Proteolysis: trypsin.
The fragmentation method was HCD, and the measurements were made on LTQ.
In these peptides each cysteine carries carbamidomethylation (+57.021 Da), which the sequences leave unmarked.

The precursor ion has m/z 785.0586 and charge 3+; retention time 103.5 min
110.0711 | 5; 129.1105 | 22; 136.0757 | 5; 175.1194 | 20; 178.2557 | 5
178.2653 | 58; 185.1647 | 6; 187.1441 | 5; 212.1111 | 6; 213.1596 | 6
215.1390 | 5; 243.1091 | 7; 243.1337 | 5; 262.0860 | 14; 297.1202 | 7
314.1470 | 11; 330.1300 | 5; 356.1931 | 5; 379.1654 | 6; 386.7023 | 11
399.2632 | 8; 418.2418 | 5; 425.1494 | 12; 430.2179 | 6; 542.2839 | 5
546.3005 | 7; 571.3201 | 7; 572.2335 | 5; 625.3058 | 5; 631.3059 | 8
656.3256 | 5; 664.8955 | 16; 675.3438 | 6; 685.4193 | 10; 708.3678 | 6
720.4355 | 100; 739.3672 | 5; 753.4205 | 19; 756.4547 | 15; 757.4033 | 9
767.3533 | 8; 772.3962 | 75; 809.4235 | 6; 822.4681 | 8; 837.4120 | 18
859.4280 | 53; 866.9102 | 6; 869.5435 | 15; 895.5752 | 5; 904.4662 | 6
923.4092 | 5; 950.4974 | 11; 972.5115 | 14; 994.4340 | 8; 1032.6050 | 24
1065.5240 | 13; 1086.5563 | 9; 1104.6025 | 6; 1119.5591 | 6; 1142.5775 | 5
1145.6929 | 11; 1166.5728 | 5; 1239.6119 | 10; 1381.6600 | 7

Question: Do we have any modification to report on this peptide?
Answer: The answer is no.

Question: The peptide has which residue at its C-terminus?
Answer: Arginine, i.e. R.

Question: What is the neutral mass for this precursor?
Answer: The neutral mass is 2352.154 Da, from (m/z − 1.00728) × 3.

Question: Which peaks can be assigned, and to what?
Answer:
  110.0711 imm H
  175.1194 y1
  386.7023 y7(2+)
  418.2418 y4
  430.2179 y8(2+)
  546.3005 y5
  625.3058 b12-H2O(2+)
  675.3438 y6
  708.3678 b7
  739.3672 b14-NH3(2+)
  772.3962 y7
  837.4120 b8
  859.4280 y8
  950.4974 b9
  972.5115 y9
  1065.5240 b10
  1086.5563 y10
  1166.5728 b11
  1381.6600 b13

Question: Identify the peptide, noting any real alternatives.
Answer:
1. GLAEHTVEIDTTNLSPEQTAAR (confidence 99%)

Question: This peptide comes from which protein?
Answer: Hypothetical conserved protein (RHE_CH00882, Q2KBU3), residues 155 to 176.